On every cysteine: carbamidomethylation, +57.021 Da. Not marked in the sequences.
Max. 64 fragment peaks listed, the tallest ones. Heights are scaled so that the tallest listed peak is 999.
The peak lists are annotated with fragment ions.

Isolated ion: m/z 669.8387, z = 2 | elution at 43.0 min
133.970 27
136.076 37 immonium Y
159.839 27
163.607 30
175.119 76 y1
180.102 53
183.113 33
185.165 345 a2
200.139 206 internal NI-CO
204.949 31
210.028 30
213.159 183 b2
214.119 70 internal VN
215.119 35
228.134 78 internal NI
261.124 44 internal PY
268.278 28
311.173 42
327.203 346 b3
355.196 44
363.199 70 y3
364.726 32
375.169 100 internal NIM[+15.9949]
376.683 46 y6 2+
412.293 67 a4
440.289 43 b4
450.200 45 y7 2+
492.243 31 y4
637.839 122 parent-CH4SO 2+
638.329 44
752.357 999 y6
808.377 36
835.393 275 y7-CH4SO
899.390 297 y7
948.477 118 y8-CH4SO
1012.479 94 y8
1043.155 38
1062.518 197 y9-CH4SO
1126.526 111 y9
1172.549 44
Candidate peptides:
1. LVNIM[+15.9949]PYESTR: 99%
Modifications: oxidation on M5
Chemical formula: C58H95N15O19S
Precursor error: -1.6 ppm
Matched intensity: 87%
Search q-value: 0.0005
Neutral mass: 1337.663 Da
Order not shown by the fragments: L1-V2, P6-Y7, S9-T10

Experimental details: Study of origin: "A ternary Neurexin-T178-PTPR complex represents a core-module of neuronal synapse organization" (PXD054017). Species in the dataset: Mus musculus and Rattus norvegicus. Sample conditions: genotype: T178B knockdown (shRNA); treatment: affinity purification with anti-PTPRS; method: Q Exactive HF-X, HCD top25. Peptides were produced with trypsin as the protease.